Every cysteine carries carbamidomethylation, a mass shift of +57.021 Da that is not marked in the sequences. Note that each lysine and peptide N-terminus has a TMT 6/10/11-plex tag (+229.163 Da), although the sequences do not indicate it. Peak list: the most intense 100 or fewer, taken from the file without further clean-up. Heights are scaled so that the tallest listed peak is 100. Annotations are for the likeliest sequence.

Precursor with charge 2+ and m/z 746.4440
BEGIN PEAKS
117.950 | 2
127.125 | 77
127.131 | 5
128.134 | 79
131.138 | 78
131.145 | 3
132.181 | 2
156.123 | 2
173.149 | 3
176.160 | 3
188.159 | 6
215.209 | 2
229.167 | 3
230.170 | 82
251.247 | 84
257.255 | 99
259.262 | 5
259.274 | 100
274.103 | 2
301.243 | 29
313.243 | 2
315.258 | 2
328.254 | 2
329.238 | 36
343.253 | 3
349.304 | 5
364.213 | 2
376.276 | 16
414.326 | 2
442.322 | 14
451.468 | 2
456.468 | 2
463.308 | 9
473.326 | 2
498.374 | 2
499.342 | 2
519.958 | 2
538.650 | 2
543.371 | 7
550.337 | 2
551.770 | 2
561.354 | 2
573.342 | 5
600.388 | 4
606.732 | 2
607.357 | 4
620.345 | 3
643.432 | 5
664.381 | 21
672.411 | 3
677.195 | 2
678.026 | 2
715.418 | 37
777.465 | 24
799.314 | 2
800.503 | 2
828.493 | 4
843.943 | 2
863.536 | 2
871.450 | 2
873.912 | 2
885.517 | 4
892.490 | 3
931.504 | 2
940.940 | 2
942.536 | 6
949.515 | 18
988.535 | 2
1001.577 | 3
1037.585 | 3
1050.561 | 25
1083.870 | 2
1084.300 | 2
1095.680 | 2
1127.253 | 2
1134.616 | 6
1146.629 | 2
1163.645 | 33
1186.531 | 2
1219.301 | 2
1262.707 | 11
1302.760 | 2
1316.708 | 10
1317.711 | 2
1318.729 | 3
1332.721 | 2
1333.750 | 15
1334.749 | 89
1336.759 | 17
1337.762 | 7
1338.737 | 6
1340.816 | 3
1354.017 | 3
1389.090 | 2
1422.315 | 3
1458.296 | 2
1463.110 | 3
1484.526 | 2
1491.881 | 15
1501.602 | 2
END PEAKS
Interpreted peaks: y1 (376.28) | y2 (463.31) | y3 (550.34) | y4 (607.36) | y5 (664.38) | y6 (777.47) | y7 (892.49) | y8 (949.52) | y9 (1050.56) | y10 (1163.65) | b1 (329.24) | b2 (442.32) | b3 (543.37) | b4 (600.39) | b5 (715.42) | b6 (828.49) | b7 (885.52) | b8 (942.54) | y8-H2O (931.50) | y10-NH3 (1146.63) | a1 (301.24) | a2 (414.33) | a6 (800.50) | prec (1491.88) | internal TGD (274.10) | tag ion (230.17) | tag reporter (127.13) | tag reporter (127.13) | tag reporter (128.13) | tag reporter (131.14) | tag reporter (131.15)
Assignment: VLTGDLGGSSK
Probability correct: 0.99
Backbone bonds with an ion: 10 of 10 | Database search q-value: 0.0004 | Taxon: Mytilus galloprovincialis | Measured neutral mass: 1490.873 Da | Residues whose order the peaks leave open: none

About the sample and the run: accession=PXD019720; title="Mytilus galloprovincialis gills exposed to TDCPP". The sample material stems from Mytilus galloprovincialis. The sample: run type: fraction series; material: gills; mixed conditions: control, solvent control (acetone) and TDCPP 10 µg/L at 7 and 28 days; extract: high pH reversed-phase peptide fraction; fraction: fraction 5. Protein digestion was performed with trypsin. Source instrument: LTQ Orbitrap Elite.